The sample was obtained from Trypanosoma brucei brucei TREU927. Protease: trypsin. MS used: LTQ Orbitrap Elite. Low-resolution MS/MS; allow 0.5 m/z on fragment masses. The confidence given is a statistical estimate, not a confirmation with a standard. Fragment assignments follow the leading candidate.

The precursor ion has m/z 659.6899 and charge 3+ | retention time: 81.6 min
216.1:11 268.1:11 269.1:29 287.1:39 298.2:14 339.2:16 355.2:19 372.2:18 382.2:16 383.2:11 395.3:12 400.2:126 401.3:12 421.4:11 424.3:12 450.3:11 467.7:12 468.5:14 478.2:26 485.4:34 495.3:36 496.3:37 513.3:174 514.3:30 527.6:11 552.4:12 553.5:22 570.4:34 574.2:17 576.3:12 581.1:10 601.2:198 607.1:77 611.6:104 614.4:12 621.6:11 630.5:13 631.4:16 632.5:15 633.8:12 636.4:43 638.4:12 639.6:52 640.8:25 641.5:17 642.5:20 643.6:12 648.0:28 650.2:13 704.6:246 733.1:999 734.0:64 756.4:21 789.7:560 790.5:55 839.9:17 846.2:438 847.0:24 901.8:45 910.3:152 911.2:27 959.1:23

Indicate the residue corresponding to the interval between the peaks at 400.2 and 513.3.
Difference 113.1, in line with leucine or isoleucine (L/I) (residue mass 113.1).

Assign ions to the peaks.
y10++ at 611.6 | y11++ at 704.6 | y12++ at 733.1 | y13++ at 789.7 | y14++ at 846.2 | y15++ at 910.3 | y15+++ at 607.1 | b3 at 287.1 | b4 at 400.2 | b5 at 513.3 | b6 at 570.4 | b7 at 756.4 | y15-H2O+++ at 601.2 | b3-H2O at 269.1 | b5-H2O at 495.3 | b5-NH3 at 496.3 | a5 at 485.4 | b4 isotope at 401.3

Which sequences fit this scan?
ASQLLGWAEVLYDLSRR (secure)

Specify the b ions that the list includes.
b3, b4, b5, b6 and b7.

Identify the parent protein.
Uncharacterized protein (Tb04.1D20.370, Q57Y20), residues 597 to 613; number of other genes with the same peptide: 1.

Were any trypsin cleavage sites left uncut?
Missed cleavage count: 1; located after R16.

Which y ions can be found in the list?
y10, y11, y12, y13, y14 and y15.